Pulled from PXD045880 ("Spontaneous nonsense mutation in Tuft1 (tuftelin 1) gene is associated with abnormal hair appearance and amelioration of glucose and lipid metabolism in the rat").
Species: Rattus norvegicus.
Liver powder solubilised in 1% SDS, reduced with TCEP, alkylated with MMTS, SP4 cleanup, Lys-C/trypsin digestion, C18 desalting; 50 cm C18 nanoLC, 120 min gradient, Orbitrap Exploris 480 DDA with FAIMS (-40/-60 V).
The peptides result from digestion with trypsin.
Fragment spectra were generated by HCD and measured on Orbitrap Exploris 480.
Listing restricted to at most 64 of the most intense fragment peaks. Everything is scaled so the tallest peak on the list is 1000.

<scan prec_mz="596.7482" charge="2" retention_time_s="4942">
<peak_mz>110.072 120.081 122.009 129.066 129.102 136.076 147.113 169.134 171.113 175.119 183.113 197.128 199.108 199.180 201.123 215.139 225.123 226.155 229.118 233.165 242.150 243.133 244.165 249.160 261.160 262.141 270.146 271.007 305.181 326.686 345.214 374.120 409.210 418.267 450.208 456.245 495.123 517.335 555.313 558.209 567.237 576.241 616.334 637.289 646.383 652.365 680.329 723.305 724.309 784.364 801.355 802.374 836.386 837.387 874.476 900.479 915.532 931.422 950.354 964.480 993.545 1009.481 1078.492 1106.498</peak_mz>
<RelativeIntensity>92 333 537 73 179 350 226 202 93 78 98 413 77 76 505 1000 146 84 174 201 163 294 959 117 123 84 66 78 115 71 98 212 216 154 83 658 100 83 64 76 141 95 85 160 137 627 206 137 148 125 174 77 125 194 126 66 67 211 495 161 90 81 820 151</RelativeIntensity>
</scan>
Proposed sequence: EIC[Methylthio]C[Methylthio]PVPDPK
Estimated probability: 99%
PTMs: methylthio (MMTS) blocking on C3 and methylthio (MMTS) blocking on C4
Molecular formula: C49H81N11O15S4
Calculated mass: 1191.4796 Da
Precursor mass error: +1.8 ppm
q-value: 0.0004
Taxon: Rattus norvegicus
Observed mass: 1191.482 Da
Stretches of unproven order: E1-I2, P7-D8
Marked peaks: y1 (147.113), y2 (244.165), y4 (456.245), y5 (555.313), y6 (652.365), y6^2 (326.686), y7 (801.355), y8 (950.354), b2 (243.133), y1-H2O (129.102), y2-H2O (226.155), b2-H2O (225.123), b3-H2O (374.120), a2 (215.139), int(PVPD) (409.210), int(C[Methylthio]C[Methylthio]PV) (495.123)